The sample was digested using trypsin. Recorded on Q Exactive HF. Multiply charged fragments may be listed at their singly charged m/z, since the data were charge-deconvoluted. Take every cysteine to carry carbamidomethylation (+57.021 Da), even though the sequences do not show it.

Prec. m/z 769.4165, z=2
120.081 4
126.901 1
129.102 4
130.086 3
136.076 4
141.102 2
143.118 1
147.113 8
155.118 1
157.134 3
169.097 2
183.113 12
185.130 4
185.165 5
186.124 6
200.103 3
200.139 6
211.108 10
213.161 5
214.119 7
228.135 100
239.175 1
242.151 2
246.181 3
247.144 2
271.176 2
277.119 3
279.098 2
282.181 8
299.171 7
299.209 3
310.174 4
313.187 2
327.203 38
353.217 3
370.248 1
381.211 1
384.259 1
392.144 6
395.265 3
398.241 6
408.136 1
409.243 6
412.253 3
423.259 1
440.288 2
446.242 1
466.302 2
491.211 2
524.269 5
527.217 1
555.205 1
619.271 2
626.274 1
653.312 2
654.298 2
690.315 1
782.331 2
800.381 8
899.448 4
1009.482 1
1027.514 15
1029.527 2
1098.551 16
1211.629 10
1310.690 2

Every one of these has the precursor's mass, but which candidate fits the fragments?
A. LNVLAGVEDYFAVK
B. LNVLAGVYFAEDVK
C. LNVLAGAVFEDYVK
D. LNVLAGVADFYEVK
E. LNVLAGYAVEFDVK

Selected: C, LNVLAGAVFEDYVK.

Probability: 0.99
Peak identities:
y1+	147.113
y2+	246.181
y3+	409.243
y4+	524.269
y5+	653.312
y6+	800.381
y7+	899.448
y9+	1027.514
y10+	1098.551
y11+	1211.629
y12+	1310.690
b2+	228.135
b3+	327.203
b4+	440.288
y1-H2O+	129.102
y1-NH3+	130.086
y9-H2O+	1009.482
b2-NH3+	211.108
b3-NH3+	310.174
b4-NH3+	423.259
a2+	200.139
a3+	299.209
internal LA-CO	157.134
internal LA	185.130
internal VL-CO	185.165
internal NV-CO	186.124
internal AGA	200.103
internal VL	213.161
internal NV	214.119
internal LAG	242.151
internal VF	247.144
internal FE	277.119
internal DY	279.098
internal AGAV	299.171
internal LAGA	313.187
internal FED	392.144
internal NVLA	398.241
internal EDY	408.136
internal VFED	491.211
internal FEDY	555.205
imm(F)	120.081
imm(Y)	136.076